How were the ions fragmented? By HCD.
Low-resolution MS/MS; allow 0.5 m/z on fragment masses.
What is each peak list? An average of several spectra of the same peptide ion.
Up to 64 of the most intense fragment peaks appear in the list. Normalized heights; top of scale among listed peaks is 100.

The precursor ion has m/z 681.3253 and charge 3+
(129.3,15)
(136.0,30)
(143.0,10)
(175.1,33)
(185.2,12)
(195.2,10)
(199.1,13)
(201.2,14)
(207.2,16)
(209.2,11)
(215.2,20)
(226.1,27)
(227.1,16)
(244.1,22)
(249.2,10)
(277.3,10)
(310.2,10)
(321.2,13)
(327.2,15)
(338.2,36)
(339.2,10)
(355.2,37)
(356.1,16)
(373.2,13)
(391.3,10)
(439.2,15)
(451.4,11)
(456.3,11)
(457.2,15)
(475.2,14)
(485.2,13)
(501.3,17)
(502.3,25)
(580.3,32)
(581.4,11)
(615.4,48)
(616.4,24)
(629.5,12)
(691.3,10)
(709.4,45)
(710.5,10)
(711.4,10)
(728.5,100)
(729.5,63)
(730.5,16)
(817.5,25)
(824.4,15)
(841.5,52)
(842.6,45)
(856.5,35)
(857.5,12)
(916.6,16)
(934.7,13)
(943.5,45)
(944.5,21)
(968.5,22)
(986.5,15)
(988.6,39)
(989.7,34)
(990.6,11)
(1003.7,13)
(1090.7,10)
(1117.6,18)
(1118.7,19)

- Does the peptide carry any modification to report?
  No.

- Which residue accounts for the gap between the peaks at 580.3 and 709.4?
  Measured gap 129.1 versus residue mass 129.0: a match to glutamate (E).

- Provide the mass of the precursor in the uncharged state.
  2040.954 Da = 3 × (m/z − 1.00728).

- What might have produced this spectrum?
  * EIYNHNASGLSFEELYR	0.99

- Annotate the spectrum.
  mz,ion
943.5,y7
709.4,y5
355.2,y5 2+
338.2,y2
856.5,y6
175.1,y1
580.3,y4
136.0,imm Y
502.3,b4-H2O
968.5,b9-H2O
944.5,y7 13C
215.2,a2
824.4,b7-H2O
986.5,b9
321.2,y2-NH3
934.7,b16 2+
857.5,y6 13C
451.4,y3
581.4,y4 13C
456.3,b8-H2O 2+
710.5,y5 13C